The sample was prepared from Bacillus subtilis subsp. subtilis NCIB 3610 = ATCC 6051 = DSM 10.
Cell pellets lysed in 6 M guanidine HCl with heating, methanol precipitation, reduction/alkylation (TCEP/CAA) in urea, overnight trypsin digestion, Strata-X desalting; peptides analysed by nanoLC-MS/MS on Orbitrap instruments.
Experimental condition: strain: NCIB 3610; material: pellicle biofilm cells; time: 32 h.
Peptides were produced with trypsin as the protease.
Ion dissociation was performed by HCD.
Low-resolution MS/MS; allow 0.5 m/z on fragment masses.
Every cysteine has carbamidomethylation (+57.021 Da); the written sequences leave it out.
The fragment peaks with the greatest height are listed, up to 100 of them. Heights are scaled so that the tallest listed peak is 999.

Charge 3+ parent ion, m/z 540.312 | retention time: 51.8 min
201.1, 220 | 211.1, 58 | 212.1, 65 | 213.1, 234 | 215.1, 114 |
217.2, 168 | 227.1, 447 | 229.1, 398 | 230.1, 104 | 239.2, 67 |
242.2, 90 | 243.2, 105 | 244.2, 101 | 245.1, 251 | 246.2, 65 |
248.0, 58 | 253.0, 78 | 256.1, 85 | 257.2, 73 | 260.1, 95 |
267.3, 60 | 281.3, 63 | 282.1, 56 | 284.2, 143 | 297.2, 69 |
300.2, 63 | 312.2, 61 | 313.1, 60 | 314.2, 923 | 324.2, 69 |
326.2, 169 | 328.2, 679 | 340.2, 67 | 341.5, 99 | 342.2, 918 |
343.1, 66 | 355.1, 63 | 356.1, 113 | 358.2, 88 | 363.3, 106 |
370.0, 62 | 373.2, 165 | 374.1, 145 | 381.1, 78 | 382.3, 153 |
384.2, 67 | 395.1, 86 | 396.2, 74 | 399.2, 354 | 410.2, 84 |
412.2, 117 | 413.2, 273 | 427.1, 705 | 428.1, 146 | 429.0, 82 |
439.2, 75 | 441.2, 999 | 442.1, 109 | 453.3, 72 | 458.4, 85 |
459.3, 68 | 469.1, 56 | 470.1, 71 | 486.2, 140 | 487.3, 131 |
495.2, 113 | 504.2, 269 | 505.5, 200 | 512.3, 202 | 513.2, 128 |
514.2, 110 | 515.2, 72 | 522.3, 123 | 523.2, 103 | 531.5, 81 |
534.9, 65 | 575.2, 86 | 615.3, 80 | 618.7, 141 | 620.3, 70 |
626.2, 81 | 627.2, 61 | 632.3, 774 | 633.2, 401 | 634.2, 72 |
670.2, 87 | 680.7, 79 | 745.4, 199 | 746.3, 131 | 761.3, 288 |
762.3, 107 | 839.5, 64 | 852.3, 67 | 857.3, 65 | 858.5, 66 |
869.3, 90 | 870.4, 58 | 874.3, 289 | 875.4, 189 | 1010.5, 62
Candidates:
- GTTKPFELIGAPFIK (99%)
Calculated mass: 1617.9130 Da | Bonds covered: 5 of 14 | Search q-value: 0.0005 | Source protein: Peptidoglycan beta-N-acetylmuramidase NamZ (namZ, P40407) | Observed mass: 1617.914 Da | Residues whose order the peaks leave open: G1-P5, F6-E7, I9-G10, P12-K15
Labelled peaks:
- y4+, 504.2
- y5+, 575.2
- y7+, 745.4
- y7++, 373.2
- y8+, 858.5
- b5++, 243.2
- b7+, 761.3
- b7++, 381.1
- b8+, 874.3
- y4-H2O+, 486.2
- b8-NH3+, 857.3
- y2+ or b3+, 260.1
- y6-NH3+ or b6-NH3+, 615.3
- y6+ or b6+, 632.3
- b7+ 13C, 762.3
- b8+ 13C, 875.4